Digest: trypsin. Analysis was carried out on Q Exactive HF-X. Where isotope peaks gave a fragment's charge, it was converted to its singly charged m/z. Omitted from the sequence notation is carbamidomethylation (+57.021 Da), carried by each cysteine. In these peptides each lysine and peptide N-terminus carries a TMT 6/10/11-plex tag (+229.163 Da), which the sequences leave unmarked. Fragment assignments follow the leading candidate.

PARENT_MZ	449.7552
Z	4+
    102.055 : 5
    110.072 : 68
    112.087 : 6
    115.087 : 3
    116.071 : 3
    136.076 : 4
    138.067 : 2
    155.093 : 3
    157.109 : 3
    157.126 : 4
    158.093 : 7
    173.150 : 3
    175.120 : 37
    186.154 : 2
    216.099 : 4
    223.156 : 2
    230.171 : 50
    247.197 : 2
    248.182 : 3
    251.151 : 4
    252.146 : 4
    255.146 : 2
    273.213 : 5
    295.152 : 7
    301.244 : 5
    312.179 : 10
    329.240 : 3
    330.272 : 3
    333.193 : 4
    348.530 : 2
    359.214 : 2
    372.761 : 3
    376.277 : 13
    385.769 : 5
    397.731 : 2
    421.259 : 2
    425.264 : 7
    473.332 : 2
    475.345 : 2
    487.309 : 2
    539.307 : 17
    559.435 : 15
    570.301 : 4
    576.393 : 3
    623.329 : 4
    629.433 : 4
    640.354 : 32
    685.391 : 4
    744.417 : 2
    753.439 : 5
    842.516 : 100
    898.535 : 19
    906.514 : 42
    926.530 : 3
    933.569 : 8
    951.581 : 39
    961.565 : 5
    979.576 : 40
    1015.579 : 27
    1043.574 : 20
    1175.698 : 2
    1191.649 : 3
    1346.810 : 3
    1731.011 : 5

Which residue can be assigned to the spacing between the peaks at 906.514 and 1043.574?
Delta = 137.060; match: histidine (H) (residue mass 137.059).

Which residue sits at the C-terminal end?
The residue is arginine (R).

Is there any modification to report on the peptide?
Yes, it bears oxidation on M2.

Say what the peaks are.
175.120 → y1
312.179 → y2
425.264 → y3
539.307 → y4
640.354 → y5
753.439 → y6
906.514 → b4
1043.574 → b5
348.530 → b5+++
157.109 → y1-H2O
158.093 → y1-NH3
295.152 → y2-NH3
623.329 → y5-NH3
842.516 → b4-CH4SO
979.576 → b5-CH4SO
559.435 → a1
1015.579 → a5
110.072 → imm H
112.087 → imm R-NH3
230.171 → cleaved tag

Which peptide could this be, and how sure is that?
#1 KM[+15.9949]GDHLTNLHR - near certain, 99%

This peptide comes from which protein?
Ferritin light chain (FTL, P02792), residues 144 to 154.